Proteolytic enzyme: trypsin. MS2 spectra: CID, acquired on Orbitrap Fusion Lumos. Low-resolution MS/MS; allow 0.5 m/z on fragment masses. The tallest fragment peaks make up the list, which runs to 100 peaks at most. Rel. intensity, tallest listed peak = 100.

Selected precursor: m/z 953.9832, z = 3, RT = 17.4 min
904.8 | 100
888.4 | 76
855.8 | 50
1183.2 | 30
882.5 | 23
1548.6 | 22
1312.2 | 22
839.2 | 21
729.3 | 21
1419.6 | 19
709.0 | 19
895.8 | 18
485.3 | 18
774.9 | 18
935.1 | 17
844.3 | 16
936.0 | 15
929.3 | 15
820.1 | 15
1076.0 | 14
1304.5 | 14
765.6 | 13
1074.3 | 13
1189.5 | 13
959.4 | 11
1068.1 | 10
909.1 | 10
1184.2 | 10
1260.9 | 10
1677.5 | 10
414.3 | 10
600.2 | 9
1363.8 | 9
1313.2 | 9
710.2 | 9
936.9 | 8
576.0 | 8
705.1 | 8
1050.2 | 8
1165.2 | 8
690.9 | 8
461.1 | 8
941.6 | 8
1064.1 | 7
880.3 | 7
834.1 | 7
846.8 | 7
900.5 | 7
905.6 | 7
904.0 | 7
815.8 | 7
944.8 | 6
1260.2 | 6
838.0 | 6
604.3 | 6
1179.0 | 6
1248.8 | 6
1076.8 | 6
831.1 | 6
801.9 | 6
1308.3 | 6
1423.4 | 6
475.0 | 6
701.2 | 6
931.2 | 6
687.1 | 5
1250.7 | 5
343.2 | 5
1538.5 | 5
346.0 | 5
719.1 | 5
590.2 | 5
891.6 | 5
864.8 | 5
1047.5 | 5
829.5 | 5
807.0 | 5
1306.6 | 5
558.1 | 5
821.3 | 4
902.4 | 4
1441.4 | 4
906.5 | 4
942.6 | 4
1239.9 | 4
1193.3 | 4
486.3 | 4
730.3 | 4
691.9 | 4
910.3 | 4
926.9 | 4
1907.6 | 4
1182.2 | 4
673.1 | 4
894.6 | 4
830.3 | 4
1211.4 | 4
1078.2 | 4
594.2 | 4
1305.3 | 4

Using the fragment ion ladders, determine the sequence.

The precursor's neutral mass is 2858.928 Da, given m/z 953.9832 and charge 3+.

The y series goes from the C-terminus, and its starting value is water plus a proton (19.018):
y? 594.2: +575.2 = a gap, not read here
y? 709.0: +114.8 = D
y? 1068.1: +359.1 = a gap, not read here
y? 1183.2: +115.1 = D
y? 1312.2: +129.0 = E
y? 1441.4: +129.2 = E
From the final y ion to the full peptide (MH+): 1418.5 = a gap, not read here

Series: b; read from: N-terminus; start: a proton (1.007):
b1 343.2: +342.2 = L/I with the terminal +229.16
b2 414.3: +71.1 = A
b3 485.3: +71.0 = A
b4 600.2: +114.9 = D
b5 729.3: +129.1 = E
b6 844.3: +115.0 = D
b7 959.4: +115.1 = D
b8 1074.3: +114.9 = D
b9 1189.5: +115.2 = D
b10 1304.5: +115.0 = D
b11 1419.6: +115.1 = D
b12 1548.6: +129.0 = E
b13 1677.5: +128.9 = E
b15 1907.6: +230.1 = maybe D + D, or E + T, or M + V; order not shown

Given the precursor mass, the b ion at 1907.6 and the y ion at 1068.1 break bonds that are 114.8 apart: D
Given the precursor mass, the b ion at 1907.6 and the y ion at 709.0 break bonds that are 244.3 apart: maybe D + E, or F + P, or L/I + M, or M(+15.99) + P; order not shown

Partial sequence: (+229.16)-LAADEDDDDDDEEDD[244.3]D[575.2]. Leu and Ile weigh the same, so both are written L.

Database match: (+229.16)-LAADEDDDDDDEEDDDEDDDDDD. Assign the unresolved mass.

244.3: DE, 244.070 by calculation
575.2: DDDDD, 575.135 by calculation
The peptide's calculated mass is 2858.933 Da.

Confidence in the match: 0.99
Fragment ions: 343.2 b1, 346.0 y3-18, 414.3 b2, 461.1 y4-18, 485.3 b3, 486.3 b3 isotope, 576.0 y5-18, 594.2 y5, 600.2 b4, 709.0 y6, 729.3 b5, 730.3 b5 isotope, 774.9 b12^2, 820.1 y7-18, 839.2 b13^2, 844.3 b6, 935.1 y8-18, 959.4 b7, 1050.2 y9-18, 1068.1 y9, 1074.3 b8, 1165.2 y10-18, 1183.2 y10, 1184.2 y10 isotope, 1189.5 b9, 1248.8 b20^2, 1304.5 b10, 1305.3 b10 isotope, 1312.2 y11, 1313.2 y11 isotope, 1363.8 b22^2, 1419.6 b11, 1441.4 y12, 1548.6 b12, 1677.5 b13, 1907.6 b15